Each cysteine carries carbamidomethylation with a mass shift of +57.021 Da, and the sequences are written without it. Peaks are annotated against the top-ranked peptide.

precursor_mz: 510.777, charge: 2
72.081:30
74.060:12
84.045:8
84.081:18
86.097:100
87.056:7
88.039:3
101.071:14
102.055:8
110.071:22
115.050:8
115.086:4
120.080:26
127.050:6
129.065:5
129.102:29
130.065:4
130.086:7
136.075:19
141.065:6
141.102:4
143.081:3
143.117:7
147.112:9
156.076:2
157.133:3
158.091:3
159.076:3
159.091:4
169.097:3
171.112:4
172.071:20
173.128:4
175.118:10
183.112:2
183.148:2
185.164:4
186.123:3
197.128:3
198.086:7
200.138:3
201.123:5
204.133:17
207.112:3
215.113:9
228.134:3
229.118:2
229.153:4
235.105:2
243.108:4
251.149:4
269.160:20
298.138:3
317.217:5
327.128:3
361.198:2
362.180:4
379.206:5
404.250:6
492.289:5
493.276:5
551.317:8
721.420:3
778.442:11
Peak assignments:
* 147.112 = y1 +K
* 204.133 = y2 +G
* 317.217 = y3 +I
* 404.250 = y4 +S
* 551.317 = y5 +F
* 721.420 = y7 +GI
* 778.442 = y8 +G
* 115.050 = b2 +GG
* 172.071 = b3 +G
* 243.108 = b4 +A
* 129.102 = y1-H2O
* 130.086 = y1-NH3
* 186.123 = y2-H2O
* 87.056 = a2
* 215.113 = a4
* 101.071 = int GA-CO
* 129.065 = int GA
* 143.117 = int GI-CO
* 171.112 = int GI
* 173.128 = int SI-CO
* 183.112 = int SI-H2O
* 201.123 = int SI
* 207.112 = int FS-CO
* 228.134 = int GGI
* 235.105 = int FS
* 84.081 = imm(K-NH3)
* 86.097 = imm(L/I)
* 120.080 = imm(F)
First choice: GGGAGGIFSIGK [99%]
Matched intensity: 59%
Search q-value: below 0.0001
From protein: AAA+ ATPase domain-containing protein (PTTT1_LOCUS34462, A0A8J9SAK7)
Taxon: Phaeodactylum tricornutum
Measured neutral mass: 1019.539 Da
Order not fixed by the main ion series: G6-I7

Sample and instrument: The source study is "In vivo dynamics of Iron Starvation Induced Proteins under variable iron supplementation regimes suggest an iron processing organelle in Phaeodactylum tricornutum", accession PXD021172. The sample material stems from Phaeodactylum tricornutum. Conditions of this sample: material: cells. Digestion was done with trypsin. Acquisition instrument: Q Exactive Plus.